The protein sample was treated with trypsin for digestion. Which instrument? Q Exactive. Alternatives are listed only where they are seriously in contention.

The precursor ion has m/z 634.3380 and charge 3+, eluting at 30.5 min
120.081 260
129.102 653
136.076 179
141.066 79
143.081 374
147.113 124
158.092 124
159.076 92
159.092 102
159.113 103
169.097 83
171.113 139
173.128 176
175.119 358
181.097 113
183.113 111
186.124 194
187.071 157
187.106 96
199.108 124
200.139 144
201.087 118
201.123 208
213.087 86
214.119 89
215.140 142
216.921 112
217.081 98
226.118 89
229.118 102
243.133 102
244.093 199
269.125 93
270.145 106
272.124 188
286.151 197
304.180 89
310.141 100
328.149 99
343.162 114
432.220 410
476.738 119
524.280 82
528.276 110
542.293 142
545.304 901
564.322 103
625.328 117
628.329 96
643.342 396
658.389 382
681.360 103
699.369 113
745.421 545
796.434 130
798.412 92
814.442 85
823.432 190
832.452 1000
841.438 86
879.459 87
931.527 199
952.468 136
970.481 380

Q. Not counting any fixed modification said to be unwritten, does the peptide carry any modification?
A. No modification to report.

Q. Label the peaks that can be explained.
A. 143.08: b2; 158.09: y1-NH3; 159.11: int(VS-CO); 169.10: int(VS-H2O); 171.11: int(TP-CO); 173.13: int(SI-CO); 175.12: y1; 181.10: int(TP-H2O); 183.11: int(SI-H2O); 187.11: int(VS); 199.11: int(TP); 200.14: int(AK); 201.09: int(AE); 201.12: int(SI); 215.14: int(LE-CO); 229.12: int(EV); 243.13: int(LE); 270.15: int(ATP); 272.12: b3; 286.15: y2-NH3; 310.14: int(PTE-H2O); 328.15: int(PTE); 343.16: b4; 432.22: y3; 476.74: b10-H2O^2; 524.28: b6-H2O; 528.28: y4-NH3; 542.29: b6; 545.30: y4; 625.33: b7-H2O; 628.33: parent-H2O^3; 643.34: b7; 658.39: y5; 745.42: y6; 814.44: y7-H2O; 823.43: b9-H2O; 832.45: y7; 841.44: b9; 931.53: y8; 952.47: b10-H2O; 970.48: b10

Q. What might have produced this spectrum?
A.
- AAEAKATPTEVSSILEQR: 0.99

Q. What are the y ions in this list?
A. y1, y3, y4, y5, y6, y7 and y8.

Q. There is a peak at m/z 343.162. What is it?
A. m/z 343.162 represents b4, namely the first 4 residues (AAEA), charge 1+.

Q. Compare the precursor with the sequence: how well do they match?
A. The theoretical value, m/z 634.3373, yields a relative error of +1.1 ppm.